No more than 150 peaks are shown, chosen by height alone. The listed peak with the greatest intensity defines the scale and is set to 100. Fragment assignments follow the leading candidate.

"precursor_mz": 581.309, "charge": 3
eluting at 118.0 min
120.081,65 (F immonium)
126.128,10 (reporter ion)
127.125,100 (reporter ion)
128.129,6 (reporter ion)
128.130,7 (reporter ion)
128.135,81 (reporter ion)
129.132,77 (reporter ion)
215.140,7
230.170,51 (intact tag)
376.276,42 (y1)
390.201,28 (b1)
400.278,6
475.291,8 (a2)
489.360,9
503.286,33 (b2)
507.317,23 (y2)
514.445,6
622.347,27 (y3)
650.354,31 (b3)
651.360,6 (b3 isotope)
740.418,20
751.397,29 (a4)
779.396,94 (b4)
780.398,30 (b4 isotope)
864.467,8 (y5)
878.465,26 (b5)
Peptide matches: {"[TMT6plex]-C[Carbamidomethyl]IFEVLEDMK[TMT6plex]": "99%"}
Theoretical neutral mass: 1740.9196 Da
Cleavages seen: 8 of 9
Order not shown by the fragments: L6-E7

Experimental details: The material is from Danio rerio. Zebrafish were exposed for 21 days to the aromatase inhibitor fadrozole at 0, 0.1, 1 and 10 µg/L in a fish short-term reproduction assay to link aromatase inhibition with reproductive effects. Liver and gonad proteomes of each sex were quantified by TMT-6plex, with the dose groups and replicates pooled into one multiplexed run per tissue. Recorded for this sample: material: liver; time: 21 days exposure. The digestion used trypsin. Run on Q Exactive.